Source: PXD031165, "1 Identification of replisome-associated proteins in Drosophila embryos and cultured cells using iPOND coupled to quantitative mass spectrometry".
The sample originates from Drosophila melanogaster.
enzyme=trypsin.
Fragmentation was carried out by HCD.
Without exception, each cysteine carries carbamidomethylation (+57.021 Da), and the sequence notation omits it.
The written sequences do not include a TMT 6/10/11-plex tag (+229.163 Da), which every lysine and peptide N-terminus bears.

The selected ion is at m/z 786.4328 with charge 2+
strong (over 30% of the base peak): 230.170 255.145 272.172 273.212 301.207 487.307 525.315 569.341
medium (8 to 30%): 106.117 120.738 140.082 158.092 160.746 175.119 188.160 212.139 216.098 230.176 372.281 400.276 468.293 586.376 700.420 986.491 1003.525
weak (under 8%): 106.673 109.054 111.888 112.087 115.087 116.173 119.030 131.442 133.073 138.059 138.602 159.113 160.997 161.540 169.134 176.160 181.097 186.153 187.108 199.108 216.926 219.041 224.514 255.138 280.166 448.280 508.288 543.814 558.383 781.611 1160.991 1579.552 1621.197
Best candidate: AVSVNTSDTPVPR, probability 0.99
Modified residues: only the fixed ones; Elemental formula: C64[13C]4H115N18[15N]O23; Theoretical neutral mass: 1570.8518 Da; Precursor error: -0.5 ppm; Intensity explained: 71%; Backbone bonds with an ion: 9 of 12; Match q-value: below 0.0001; Protein match: GH08712p (Snr1, Q24090); Residues: 94-106; Species: Drosophila melanogaster
Identified fragments: 175.119 y1; 272.172 y2; 468.293 y4; 569.341 y5; 986.491 y9; 301.207 b1; 400.276 b2; 487.307 b3; 586.376 b4; 700.420 b5; 1003.525 b8; 158.092 y1-NH3; 255.145 y2-NH3; 273.212 a1; 372.281 a2; 558.383 a4; 159.113 internal VS-CO; 181.097 internal TP-H2O; 187.108 internal VS; 199.108 internal TP; 216.098 internal NT; 112.087 imm(R-NH3); 230.170 cleaved tag